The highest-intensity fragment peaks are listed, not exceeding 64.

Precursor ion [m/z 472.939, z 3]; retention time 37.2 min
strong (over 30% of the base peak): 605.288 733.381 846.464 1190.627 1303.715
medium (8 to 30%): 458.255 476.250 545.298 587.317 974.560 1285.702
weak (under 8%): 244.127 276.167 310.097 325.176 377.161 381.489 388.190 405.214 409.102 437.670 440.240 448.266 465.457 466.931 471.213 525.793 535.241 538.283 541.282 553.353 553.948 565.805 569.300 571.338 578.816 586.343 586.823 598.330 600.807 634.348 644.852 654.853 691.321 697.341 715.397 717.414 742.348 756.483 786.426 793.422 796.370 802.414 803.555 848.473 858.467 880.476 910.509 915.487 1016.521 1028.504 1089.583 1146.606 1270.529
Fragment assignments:
  276.167 y2
  405.214 y3
  476.250 y4
  605.288 y5
  733.381 y6
  846.464 y7
  974.560 y8
  1089.583 y9
  545.298 y9^2
  1190.627 y10
  1303.715 y11
  571.338 b5
  586.823 y10-18^2
  587.317 y10-17^2
  1285.702 y11-18
  466.931 precursor-18^3
  244.127 int DK
Peptide matches:
  ILTDKLKEAETR	99%
Modified residues: none
Chemical formula: C61H109N17O21
Calculated mass: 1415.7984 Da
Intensity explained: 77%
Source protein: Tropomyosin alpha-3 chain (TPM3, P06753)
Position in protein: 228-239
Measured neutral mass: 1415.795 Da
Residues the ladder does not order: T11-R12

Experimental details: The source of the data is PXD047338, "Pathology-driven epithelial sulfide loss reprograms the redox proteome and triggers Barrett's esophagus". The material is from Homo sapiens. The sample: material: esophageal biopsy. Enzymatic digestion was performed using trypsin. Note that the instrument was timsTOF Pro 2.